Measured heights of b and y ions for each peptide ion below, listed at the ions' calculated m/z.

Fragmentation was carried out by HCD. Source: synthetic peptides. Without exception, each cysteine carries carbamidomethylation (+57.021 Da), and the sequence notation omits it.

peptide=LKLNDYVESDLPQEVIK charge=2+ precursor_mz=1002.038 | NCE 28
147.1128 19 y1
242.1863 48 b2
260.1969 26 y2
355.2704 26 b3
359.2653 19 y3
469.3133 11 b4
488.3079 11 y4
584.3402 37 b5
713.4192 100 y6
747.4036 19 b6
758.3881 4 b13^2
822.9094 15 b14^2
826.5033 48 y7
846.4720 26 b7
872.4436 7 b15^2
881.4489 4 y15^2
941.5302 19 y8
945.4964 19 y16^2
975.5146 19 b8
1028.5623 44 y9
1062.5466 7 b9
1157.6049 63 y10
1177.5735 26 b10
1256.6732 44 y11
1290.6576 37 b11
1419.7366 33 y12
1534.7635 15 y13
1644.8115 4 b14
1648.8065 26 y14
1743.8800 7 b15
1761.8905 22 y15

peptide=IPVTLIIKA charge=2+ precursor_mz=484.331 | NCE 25
211.1441 7 b2
218.1499 5 y2
310.2125 3 b3
331.2340 2 y3
411.2602 3 b4
427.7891 100 y8^2
439.8073 1 b8^2
444.3181 2 y4
524.3442 6 b5
557.4021 3 y5
637.4283 10 b6
658.4498 12 y6
750.5124 5 b7
757.5182 16 y7
854.5710 22 y8

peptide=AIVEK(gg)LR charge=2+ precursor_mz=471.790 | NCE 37
175.1190 25 y1
185.1284 25 b2
284.1969 1 b3
288.2030 9 y2
379.7296 2 y5^2
530.3409 29 y3
659.3835 60 y4
758.4519 100 y5
871.5359 2 y6